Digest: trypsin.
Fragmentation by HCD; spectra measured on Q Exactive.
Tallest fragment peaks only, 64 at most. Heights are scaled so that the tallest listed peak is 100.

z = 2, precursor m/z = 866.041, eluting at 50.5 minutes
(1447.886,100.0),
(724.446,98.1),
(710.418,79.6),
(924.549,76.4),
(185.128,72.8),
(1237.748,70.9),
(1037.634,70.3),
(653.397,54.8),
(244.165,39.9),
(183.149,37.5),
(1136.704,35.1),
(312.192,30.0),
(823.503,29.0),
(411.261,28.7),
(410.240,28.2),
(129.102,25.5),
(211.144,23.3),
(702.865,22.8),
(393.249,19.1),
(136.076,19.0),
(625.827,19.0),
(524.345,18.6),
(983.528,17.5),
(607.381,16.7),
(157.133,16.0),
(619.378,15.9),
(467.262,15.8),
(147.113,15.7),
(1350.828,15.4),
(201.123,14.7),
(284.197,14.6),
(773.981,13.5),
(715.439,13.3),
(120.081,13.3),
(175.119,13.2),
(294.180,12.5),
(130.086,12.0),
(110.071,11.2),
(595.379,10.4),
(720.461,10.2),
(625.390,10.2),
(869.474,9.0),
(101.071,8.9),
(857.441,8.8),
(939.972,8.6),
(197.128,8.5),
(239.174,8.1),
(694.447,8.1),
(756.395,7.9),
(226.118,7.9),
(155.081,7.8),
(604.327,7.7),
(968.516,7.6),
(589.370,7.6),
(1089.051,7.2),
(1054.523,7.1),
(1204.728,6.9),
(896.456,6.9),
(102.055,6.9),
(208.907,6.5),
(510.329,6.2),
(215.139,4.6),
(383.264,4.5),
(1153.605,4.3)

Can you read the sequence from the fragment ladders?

For the precursor at m/z 866.041 in charge state 2+, the neutral mass is 1730.067 Da.

y-ion ladder, read starting at the C-terminus, from H2O plus a proton (19.018):
y1 147.113: +128.095 = K
y2 244.165: +97.052 = P
y ion 653.397: +409.232 = residues left unassigned
y ion 710.418: +57.021 = G
y ion 823.503: +113.085 = L/I
y ion 924.549: +101.046 = T
y ion 1037.634: +113.085 = L/I
y ion 1136.704: +99.070 = V
y ion 1237.748: +101.044 = T
y ion 1350.828: +113.080 = L/I
y ion 1447.886: +97.058 = P
Remaining mass between the last y ion and MH+: 283.19 = residues left unassigned

b ladder from the N-terminus, baseline proton = 1.007:
b2 185.128: +184.121 = a gap that fits A + L/I (order open)
b3 284.197: +99.069 = V
b ion 595.379: +311.182 = residues left unassigned
b ion 694.447: +99.068 = V

Reading, N- to C-terminus: <184.121>VPLTVLTLG<409.232>PK (unresolved stretches are given as masses). L stands for leucine or isoleucine, which have the same mass.

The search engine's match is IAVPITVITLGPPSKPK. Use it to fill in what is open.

- IA: calculated 184.121, observed 184.121
- PPSK: calculated 409.233, observed 409.232
Whole peptide: calculated 1730.071 Da, measured 1730.067.

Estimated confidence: almost certain
Assignments: 129.102 -> y1-H2O | 130.086 -> y1-NH3 | 147.113 -> y1 | 155.081 -> int. GP | 157.133 -> a2 | 183.149 -> int. PI-CO | 185.128 -> b2 | 197.128 -> int. VP | 201.123 -> int. TV | 211.144 -> int. PI | 215.139 -> int. IT | 244.165 -> y2 | 284.197 -> b3 | 294.180 -> int. PIT-H2O | 312.192 -> int. PIT | 410.240 -> int. PPSK | 411.261 -> int. VPIT | 524.345 -> int. PITVI | 595.379 -> b6 | 619.378 -> y12 2+ | 625.390 -> int. PITVIT | 653.397 -> y6 | 694.447 -> b7 | 710.418 -> y7 | 715.439 -> y14-H2O 2+ | 724.446 -> y14 2+ | 773.981 -> y15 2+ | 823.503 -> y8 | 924.549 -> y9 | 1037.634 -> y10 | 1136.704 -> y11 | 1237.748 -> y12 | 1350.828 -> y13 | 1447.886 -> y14